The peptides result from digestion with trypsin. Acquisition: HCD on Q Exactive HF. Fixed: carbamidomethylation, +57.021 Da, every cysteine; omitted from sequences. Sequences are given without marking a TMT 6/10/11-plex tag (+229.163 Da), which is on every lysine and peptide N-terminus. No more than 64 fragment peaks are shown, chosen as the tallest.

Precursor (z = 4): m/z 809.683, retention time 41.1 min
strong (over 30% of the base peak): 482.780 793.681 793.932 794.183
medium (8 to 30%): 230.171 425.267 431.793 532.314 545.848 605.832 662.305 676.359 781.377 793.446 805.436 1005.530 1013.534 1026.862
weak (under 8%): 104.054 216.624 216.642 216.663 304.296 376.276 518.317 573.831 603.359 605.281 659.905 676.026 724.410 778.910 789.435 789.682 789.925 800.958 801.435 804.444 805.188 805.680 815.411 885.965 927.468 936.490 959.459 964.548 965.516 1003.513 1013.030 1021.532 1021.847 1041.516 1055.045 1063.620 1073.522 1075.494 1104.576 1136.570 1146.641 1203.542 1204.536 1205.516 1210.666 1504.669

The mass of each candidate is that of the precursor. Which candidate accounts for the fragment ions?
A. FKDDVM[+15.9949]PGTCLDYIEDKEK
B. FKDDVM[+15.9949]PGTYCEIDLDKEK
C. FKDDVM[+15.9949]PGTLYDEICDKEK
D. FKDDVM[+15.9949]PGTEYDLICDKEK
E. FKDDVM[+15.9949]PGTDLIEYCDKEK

B, that is, FKDDVM[+15.9949]PGTYCEIDLDKEK. The matched b and y ions number 15 for A, 20 for B, 15 for C, 14 for D and 14 for E.

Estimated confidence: confident, 99%
Fragment assignments:
mz,ion
376.276,y1
431.793,y3^2
545.848,y5^2
603.359,y6^2
659.905,y7^2
804.444,y9^2
885.965,y10^2
936.490,y11^2
1013.534,y13^2
676.026,y13^3
1136.570,y15^2
425.267,b3^2
964.548,b4
482.780,b4^2
1063.620,b5
532.314,b5^2
1210.666,b6
605.832,b6^2
959.459,b12^2
1073.522,b14^2
793.681,prec-CH4SO^4
805.188,prec-H2O^4
805.436,prec-NH3^4
104.054,M immonium
230.171,tag ion
676.359,y13^3 13C
793.932,prec-CH4SO^4 13C
794.183,prec-CH4SO^4 13C2
805.680,prec-NH3^4 13C